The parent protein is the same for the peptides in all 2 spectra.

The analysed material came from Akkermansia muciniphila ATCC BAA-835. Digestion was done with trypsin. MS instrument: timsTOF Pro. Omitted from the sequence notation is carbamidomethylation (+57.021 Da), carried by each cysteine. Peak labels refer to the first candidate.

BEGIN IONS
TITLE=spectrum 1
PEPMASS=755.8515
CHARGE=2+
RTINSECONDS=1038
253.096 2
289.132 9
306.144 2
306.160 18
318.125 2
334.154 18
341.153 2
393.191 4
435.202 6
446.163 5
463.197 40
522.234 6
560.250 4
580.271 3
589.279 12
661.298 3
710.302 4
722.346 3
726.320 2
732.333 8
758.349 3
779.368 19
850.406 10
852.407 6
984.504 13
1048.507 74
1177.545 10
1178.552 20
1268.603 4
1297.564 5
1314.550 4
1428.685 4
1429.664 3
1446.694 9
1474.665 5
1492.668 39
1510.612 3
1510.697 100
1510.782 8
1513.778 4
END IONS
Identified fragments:
a2	306.160
b2	334.154
y3	393.191
a3	435.202
b3	463.197
y4	522.234
b4	560.250
y11-H2O^2+	580.271
y11^2+	589.279
b5	661.298
y6	722.346
b6	732.333
y7	779.368
y8	850.406
y10-CH4SO	984.504
y10	1048.507
y11	1177.545
p	1510.697
Peptide call: WFEPTAGSLEAM(ox)R
Reliability: almost certain, 99%

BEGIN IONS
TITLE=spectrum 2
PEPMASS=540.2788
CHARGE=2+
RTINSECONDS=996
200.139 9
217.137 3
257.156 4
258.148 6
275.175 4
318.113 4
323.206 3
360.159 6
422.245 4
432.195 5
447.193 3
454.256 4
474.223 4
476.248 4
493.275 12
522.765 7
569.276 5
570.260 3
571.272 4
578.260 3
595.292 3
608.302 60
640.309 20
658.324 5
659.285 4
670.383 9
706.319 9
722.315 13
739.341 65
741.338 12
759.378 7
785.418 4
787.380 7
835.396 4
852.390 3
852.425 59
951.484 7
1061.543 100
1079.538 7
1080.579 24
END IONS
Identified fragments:
a2	200.139
y2-NH3	258.148
y2	275.175
b3-H2O	323.206
int(LMD)	360.159
y3	422.245
b4-H2O	454.256
y8^2+	476.248
y4	493.275
b5-H2O	569.276
b5-NH3	570.260
y5	608.302
b6-H2O	640.309
b6	658.324
y6-NH3	722.315
y6	739.341
b7-H2O	787.380
y7-NH3	835.396
y7	852.425
y8	951.484
Peptide call: QVLMDAFQK
Reliability: almost certain, 99%

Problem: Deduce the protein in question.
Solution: Uncharacterized protein (Amuc_1473, B2UL22).

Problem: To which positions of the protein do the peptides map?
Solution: QVLMDAFQK (249-257), WFEPTAGSLEAMR (287-299).

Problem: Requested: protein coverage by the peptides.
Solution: 22 of 408 residues, which is 5%.